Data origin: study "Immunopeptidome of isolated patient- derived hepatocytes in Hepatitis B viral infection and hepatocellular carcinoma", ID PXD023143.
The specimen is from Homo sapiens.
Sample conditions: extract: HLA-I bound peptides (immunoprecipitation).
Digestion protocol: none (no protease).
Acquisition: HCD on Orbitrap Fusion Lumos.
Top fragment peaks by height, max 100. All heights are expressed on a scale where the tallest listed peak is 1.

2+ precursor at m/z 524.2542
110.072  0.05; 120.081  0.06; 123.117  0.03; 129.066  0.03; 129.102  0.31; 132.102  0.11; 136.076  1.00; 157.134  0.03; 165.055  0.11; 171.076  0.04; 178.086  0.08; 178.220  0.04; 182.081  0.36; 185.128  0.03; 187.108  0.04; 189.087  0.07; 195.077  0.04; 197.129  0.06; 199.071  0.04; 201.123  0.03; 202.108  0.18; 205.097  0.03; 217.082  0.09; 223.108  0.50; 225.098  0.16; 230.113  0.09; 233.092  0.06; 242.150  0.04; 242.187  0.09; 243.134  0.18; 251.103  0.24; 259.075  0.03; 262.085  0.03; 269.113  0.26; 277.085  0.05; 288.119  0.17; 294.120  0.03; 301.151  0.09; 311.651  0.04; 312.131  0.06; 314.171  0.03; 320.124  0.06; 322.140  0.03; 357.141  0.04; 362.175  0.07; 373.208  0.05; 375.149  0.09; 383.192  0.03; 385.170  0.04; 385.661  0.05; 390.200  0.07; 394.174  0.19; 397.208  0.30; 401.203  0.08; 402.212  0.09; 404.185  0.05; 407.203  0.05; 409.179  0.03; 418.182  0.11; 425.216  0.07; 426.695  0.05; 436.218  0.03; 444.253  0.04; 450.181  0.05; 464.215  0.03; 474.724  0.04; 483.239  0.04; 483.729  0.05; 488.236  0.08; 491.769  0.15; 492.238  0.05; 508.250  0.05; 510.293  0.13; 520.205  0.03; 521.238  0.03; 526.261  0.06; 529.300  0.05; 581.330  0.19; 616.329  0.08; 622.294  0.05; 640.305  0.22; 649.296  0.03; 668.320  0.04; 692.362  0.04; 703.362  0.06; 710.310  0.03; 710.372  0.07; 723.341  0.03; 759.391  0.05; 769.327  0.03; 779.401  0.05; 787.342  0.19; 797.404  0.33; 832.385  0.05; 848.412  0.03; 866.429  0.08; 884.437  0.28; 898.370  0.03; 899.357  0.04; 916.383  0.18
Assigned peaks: 182.081 (y1), 269.113 (y2), 397.208 (y3), 510.293 (y4), 581.330 (y5), 710.372 (y6), 797.404 (y7), 884.437 (y8), 251.103 (b2), 779.401 (b7), 390.200 (b7++), 866.429 (b8), 692.362 (y6-H2O), 233.092 (b2-H2O), 320.124 (b3-H2O), 520.205 (b5-H2O), 848.412 (b8-H2O), 223.108 (a2), 157.134 (int AI-CO), 185.128 (int AI), 189.087 (int SE-CO), 199.071 (int SE-H2O), 217.082 (int SE), 242.187 (int IK), 288.119 (int SEA), 314.171 (int EAI), 375.149 (int SSEA), 401.203 (int SEAI), 136.076 (Y immonium)
Peptide: YSSEAIKSY (99%)
Modifications: none
Intensity explained: 50%
Bonds covered: 8 of 8
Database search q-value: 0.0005
Observed mass: 1046.494 Da